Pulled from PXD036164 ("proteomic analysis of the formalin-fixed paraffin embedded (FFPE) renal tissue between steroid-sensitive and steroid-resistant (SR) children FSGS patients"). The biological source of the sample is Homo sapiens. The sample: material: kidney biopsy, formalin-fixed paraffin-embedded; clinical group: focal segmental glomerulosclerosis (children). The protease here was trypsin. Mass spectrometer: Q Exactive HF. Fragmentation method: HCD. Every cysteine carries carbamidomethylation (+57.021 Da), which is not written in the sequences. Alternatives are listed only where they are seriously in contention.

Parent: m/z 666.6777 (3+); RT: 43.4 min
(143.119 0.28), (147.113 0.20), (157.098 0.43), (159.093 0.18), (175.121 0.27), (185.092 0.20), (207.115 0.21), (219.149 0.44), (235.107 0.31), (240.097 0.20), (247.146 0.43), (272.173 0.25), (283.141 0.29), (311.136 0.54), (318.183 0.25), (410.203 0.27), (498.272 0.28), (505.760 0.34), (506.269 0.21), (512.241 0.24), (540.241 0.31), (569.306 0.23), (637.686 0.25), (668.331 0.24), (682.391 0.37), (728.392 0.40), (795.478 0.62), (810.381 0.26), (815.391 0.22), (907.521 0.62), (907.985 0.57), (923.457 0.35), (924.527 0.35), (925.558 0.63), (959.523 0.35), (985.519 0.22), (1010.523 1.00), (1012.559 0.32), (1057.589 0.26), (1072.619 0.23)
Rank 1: FVAVGDWGGVPNAPFHTAR, 90%
Mods: none
Elemental formula: C93H132N26O24
Matched intensity: 26%
Bond coverage: 5 of 18
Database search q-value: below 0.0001
Source protein: Tartrate-resistant acid phosphatase type 5 (ACP5, P13686)
Residues: 28-46
Species: Homo sapiens
Neutral mass: 1997.011 Da
Order not fixed by the main ion series: F1-V2, V4-V10, P11-A13, P14-A18
What each peak is: immonium W (159.093), y1 (175.121), a2 (219.149), b2 (247.146), internal PNA (283.141), b3 (318.183), y9++ (505.760), y6 (728.392), y9 (1010.523)